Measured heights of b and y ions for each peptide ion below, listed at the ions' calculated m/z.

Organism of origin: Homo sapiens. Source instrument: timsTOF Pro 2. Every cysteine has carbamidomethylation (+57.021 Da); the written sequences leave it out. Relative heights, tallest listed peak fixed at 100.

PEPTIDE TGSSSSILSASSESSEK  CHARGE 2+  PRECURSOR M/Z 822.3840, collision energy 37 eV
[
450.2195 <81> y4
620.2886 <100> b7
733.3727 <43> b8
824.3632 <45> y8
911.3953 <53> y9
1024.4792 <51> y10
]

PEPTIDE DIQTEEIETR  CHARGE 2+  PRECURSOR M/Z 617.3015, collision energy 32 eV
[
229.1183 <71> b2
276.1666 <54> y2
357.1768 <83> b3
405.2092 <50> y3
458.2245 <53> b4
518.2933 <65> y4
587.2672 <62> b5
647.3359 <71> y5
716.3098 <28> b6
776.3785 <66> y6
877.4261 <100> y7
1005.4847 <48> y8
]

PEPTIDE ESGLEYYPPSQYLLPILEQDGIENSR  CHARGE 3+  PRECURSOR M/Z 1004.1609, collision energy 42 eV
[
376.1939 <66> y3
516.2300 <16> b5
675.3420 <12> y6
679.2933 <14> b6
685.8492 <100> y12^2
790.3690 <47> y7
842.3567 <33> b7
1047.4701 <30> y9
1085.0630 <27> y19^2
1160.5542 <27> y10
]

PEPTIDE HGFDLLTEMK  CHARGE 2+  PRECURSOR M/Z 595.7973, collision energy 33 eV
[
278.1533 <43> y2
342.1561 <38> b3
407.1959 <52> y3
457.1830 <74> b4
508.2436 <43> y4
570.2671 <100> b5
621.3276 <69> y5
683.3511 <47> b6
784.3988 <74> b7
913.4414 <95> b8
996.5070 <74> y8
1044.4819 <45> b9
1053.5286 <17> y9
]

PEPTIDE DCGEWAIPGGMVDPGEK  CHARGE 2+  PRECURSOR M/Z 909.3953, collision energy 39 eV
[
430.2296 <73> y4
462.1289 <18> b4
545.2566 <30> y5
644.3250 <66> y6
648.2083 <54> b5
719.2454 <100> b6
832.3294 <54> b7
832.3869 <14> y8
986.4612 <91> y10
1099.5452 <51> y11
1170.5824 <57> y12
]

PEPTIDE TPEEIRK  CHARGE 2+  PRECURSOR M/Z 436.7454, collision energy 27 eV
[
199.1077 <3> b2
303.2139 <6> y2
328.1503 <4> b3
416.2980 <19> y3
457.1929 <3> b4
545.3406 <49> y4
674.3832 <100> y5
726.3781 <5> b6
771.4359 <43> y6
]

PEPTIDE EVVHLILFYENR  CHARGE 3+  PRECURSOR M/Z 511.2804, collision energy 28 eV
[
229.1183 <16> b2
289.1619 <27> y2
418.2045 <34> y3
465.2456 <47> b4
578.3297 <36> b5
581.2678 <100> y4
652.3615 <21> y10^2
691.4138 <21> b6
728.3362 <44> y5
804.4978 <7> b7
841.4203 <36> y6
]

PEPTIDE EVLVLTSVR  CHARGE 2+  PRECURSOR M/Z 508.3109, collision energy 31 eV
[
361.2194 <18> y3
462.2671 <93> y4
575.3511 <100> y5
674.4196 <95> y6
787.5036 <83> y7
]

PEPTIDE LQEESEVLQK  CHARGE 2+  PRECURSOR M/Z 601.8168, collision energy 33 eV
[
242.1499 <52> b2
275.1714 <57> y2
371.1925 <16> b3
388.2554 <75> y3
487.3239 <61> y4
587.2672 <35> b5
616.3665 <51> y5
703.3985 <75> y6
815.3781 <30> b7
832.4411 <68> y7
961.4836 <100> y8
1089.5422 <39> y9
]

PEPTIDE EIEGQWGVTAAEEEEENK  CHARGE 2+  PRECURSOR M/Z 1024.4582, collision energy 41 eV
[
261.1557 <63> y2
372.1765 <41> b3
390.1983 <44> y3
429.1980 <47> b4
519.2409 <41> y4
557.2566 <68> b5
648.2835 <44> y5
743.3359 <64> b6
777.3261 <100> y6
800.3574 <85> b7
899.4258 <54> b8
906.3687 <20> y7
977.4058 <17> y8
1000.4734 <56> b9
1048.4429 <59> y9
1142.5476 <34> b11
1149.4906 <17> y10
1248.5590 <20> y11
1305.5804 <46> y12
]

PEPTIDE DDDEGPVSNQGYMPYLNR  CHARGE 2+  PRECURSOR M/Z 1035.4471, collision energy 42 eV
[
289.1619 <89> y2
402.2459 <38> y3
475.1307 <49> b4
532.1522 <46> b5
565.3093 <62> y4
629.2050 <16> b6
662.3621 <100> y5
728.2733 <65> b7
793.4025 <95> y6
815.3054 <16> b8
1013.4873 <40> y8
1057.4069 <71> b10
1114.4283 <19> b11
]

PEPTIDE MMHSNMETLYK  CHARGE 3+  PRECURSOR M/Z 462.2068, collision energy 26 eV
[
262.6576 <58> y4^2
310.1761 <100> y2
400.1472 <64> b3
423.2602 <27> y3
487.1792 <28> b4
524.3079 <34> y4
601.2221 <70> b5
653.3505 <27> y5
732.2626 <48> b6
861.3052 <45> b7
]

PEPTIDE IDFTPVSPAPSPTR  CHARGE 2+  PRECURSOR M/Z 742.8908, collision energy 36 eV
[
229.1183 <14> b2
376.1867 <56> b3
477.2344 <86> b4
557.3042 <100> y5
628.3413 <18> y6
673.3555 <42> b6
725.3940 <75> y7
812.4261 <57> y8
911.4945 <29> y9
1008.5472 <75> y10
1109.5950 <17> y11
]

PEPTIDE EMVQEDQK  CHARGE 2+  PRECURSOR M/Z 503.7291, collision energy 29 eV
[
261.0904 <18> b2
275.1714 <26> y2
360.1588 <13> b3
390.1983 <30> y3
488.2173 <15> b4
519.2409 <51> y4
647.2995 <100> y5
732.2869 <8> b6
746.3679 <48> y6
877.4084 <4> y7
]